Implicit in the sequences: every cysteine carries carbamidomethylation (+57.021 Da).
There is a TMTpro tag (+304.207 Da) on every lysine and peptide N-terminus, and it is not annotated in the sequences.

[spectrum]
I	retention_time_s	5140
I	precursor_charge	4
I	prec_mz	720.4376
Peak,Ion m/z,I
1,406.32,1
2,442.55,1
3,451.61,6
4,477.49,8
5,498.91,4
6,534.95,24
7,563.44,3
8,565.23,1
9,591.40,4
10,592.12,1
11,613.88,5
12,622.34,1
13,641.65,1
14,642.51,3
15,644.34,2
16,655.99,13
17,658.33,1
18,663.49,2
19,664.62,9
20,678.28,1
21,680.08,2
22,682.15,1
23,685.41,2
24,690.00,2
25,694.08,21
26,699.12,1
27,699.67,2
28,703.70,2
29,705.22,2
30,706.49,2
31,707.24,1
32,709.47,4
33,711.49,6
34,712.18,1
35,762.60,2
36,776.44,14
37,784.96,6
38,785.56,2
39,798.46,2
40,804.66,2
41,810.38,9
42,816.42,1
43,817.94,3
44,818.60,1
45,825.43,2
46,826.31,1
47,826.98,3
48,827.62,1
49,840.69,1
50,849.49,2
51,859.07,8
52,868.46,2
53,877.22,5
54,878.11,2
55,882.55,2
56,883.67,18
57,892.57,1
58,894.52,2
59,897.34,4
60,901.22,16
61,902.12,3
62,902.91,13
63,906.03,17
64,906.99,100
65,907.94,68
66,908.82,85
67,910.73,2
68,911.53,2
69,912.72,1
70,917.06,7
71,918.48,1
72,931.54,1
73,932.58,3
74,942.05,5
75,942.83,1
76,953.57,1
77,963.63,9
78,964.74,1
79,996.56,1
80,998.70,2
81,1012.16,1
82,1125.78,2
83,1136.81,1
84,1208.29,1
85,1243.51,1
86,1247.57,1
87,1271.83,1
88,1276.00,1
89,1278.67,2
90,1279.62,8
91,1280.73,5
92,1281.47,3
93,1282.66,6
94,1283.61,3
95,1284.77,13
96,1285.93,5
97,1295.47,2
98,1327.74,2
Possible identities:
  TKDDLEQLTTEIKK [99%]
Formula: C103[13C]28H224N22[15N]8O39 | Monoisotopic mass: 2877.7169 Da | Error: +1.5 ppm | Bond coverage: 9 of 13 | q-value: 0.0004 | Organism: Mus musculus
Interpreted peaks:
477.49  b3^2
498.91  y3^2
534.95  b4^2
563.44  y4^2
591.40  b5^2
613.88  y5^2
655.99  b6^2
664.62  y6^2
784.96  y8^2
810.38  b13^3 or a2
826.98  b9^2
883.67  y2
906.03  y10^2
942.05  b11^2
963.63  y11^2
998.70  b12^2

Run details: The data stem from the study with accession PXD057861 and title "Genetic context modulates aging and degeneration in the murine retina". Sample species: Mus musculus. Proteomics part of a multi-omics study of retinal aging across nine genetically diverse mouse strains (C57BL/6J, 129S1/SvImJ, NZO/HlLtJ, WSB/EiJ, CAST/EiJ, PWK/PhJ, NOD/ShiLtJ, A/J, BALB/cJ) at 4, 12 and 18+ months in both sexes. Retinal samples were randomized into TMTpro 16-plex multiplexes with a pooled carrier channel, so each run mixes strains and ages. Half retinas extracted in methanol:acetonitrile:water, protein pellets resolubilized, reduced, alkylated, trypsin digested, C18 cleaned, TMTpro 16-plex labelled with pooled carrier; nanoLC 180 min on Orbitrap Eclipse with FAIMS, SPS MS3 real-time search, positive mode. Sample conditions: material: retina; mixed conditions: nine mouse strains at 4, 12 and 18 months, both sexes, plus pooled carrier channel. The protein sample was treated with trypsin for digestion. Tandem mass spectra were obtained on Orbitrap Eclipse by means of CID fragmentation. Low-resolution MS/MS; allow 0.5 m/z on fragment masses.